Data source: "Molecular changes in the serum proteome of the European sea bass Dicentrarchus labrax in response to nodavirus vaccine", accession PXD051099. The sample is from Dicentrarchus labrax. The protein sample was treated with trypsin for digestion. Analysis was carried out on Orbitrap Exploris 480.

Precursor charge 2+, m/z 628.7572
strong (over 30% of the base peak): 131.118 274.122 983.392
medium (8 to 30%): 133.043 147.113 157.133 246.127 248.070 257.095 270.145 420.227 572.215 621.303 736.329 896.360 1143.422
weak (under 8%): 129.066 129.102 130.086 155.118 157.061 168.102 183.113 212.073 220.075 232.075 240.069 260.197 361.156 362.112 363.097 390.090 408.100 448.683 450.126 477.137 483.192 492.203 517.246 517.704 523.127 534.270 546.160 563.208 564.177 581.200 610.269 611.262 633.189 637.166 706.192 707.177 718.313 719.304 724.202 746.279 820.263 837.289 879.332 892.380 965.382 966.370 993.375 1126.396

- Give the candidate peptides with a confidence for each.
  LC(cam)SC(cam)DSNC(cam)IK [99%]

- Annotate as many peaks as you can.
  129.10 [y1-H2O] | 130.09 [y1-NH3] | 133.04 [immonium C(cam)] | 147.11 [y1] | 220.08 [int. C(cam)S-CO] | 246.13 [a2] | 248.07 [int. C(cam)S] | 260.20 [y2] | 274.12 [b2] | 361.16 [b3] | 362.11 [int. SNC(cam)] | 363.10 [int. SC(cam)D] | 390.09 [int. C(cam)SC(cam)-H2O] | 408.10 [int. C(cam)SC(cam)] | 420.23 [y3] | 448.68 [y7 2+] | 450.13 [int. SC(cam)DS] | 477.14 [int. C(cam)DSN] | 483.19 [y8-H2O 2+] | 492.20 [y8 2+] | 517.25 [y4-NH3] | 523.13 [int. C(cam)SC(cam)D] | 534.27 [y4] | 563.21 [y9-H2O 2+] | 572.22 [y9 2+] | 621.30 [y5] | 718.31 [y6-H2O] | 719.30 [y6-NH3] | 736.33 [y6] | 820.26 [b7-NH3] | 837.29 [b7] | 879.33 [y7-NH3] | 896.36 [y7] | 965.38 [y8-H2O] | 966.37 [y8-NH3] | 983.39 [y8] | 1126.40 [y9-NH3] | 1143.42 [y9]

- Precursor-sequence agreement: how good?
  Taking 628.7570 as the calculated m/z, the error equals +0.3 ppm.

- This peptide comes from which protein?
  Proteoglycan 4b (prg4b, A0A8C4IS11), residues 78 to 87.

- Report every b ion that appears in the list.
  b2, b3 and b7.